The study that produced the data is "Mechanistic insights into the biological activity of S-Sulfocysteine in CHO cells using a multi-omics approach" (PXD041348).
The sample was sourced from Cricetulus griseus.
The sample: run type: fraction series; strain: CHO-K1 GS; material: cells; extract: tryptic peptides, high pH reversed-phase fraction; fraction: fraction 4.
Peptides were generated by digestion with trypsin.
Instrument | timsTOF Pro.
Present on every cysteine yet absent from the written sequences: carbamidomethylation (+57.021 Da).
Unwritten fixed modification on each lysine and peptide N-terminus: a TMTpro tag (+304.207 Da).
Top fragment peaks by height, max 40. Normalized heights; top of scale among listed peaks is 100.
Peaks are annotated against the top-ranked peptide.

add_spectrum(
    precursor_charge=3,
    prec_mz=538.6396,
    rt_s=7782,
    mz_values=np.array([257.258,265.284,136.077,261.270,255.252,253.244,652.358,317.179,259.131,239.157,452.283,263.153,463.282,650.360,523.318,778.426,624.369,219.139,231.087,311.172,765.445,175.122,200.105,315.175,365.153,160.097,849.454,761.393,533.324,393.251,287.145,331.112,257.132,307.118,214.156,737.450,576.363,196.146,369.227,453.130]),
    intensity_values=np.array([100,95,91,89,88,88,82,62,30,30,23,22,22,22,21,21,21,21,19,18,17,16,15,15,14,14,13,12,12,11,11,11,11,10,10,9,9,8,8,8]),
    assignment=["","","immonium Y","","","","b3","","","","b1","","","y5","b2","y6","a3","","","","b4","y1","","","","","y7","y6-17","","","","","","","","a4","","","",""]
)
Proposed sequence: FAELAQIYAQR - 99%
PTMs: only the fixed ones; Formula: C68[13C]7H117N17[15N]2O20; Theoretical neutral mass: 1612.8898 Da; Source protein: Omega-amidase NIT2 (Nit2, A0A9J7GYQ6); Protein positions: 178-188; Neutral mass: 1612.897 Da; Residues whose order the peaks leave open: I7-Q10